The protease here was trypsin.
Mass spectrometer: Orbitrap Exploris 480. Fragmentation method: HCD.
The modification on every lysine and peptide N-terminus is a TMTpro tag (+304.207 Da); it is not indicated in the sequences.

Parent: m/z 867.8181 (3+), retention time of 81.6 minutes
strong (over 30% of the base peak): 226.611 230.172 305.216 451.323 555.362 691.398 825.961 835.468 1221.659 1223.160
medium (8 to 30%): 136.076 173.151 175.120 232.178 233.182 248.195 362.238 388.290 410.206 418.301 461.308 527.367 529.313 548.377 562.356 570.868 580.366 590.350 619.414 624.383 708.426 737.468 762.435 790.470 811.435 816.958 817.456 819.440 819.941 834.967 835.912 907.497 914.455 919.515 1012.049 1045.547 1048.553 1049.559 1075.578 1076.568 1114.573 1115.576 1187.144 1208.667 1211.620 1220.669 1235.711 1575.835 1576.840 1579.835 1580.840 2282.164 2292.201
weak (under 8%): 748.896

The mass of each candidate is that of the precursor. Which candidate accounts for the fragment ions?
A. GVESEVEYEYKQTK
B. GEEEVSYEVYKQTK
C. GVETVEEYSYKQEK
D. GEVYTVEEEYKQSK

Choice C (GVETVEEYSYKQEK). Matched fragment ions of the b and y series: 4 for A, 2 for B, 12 for C and 4 for D.

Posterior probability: 0.99
Peak assignments:
136.076,immonium Y
305.216,whole tag
362.238,b1
451.323,y1
461.308,b2
562.356,a3
570.868,y4^2
580.366,y2
590.350,b3
691.398,b4
708.426,y3
790.470,b5
919.515,b6
1048.553,b7
1049.559,b7 M+1
1211.620,b8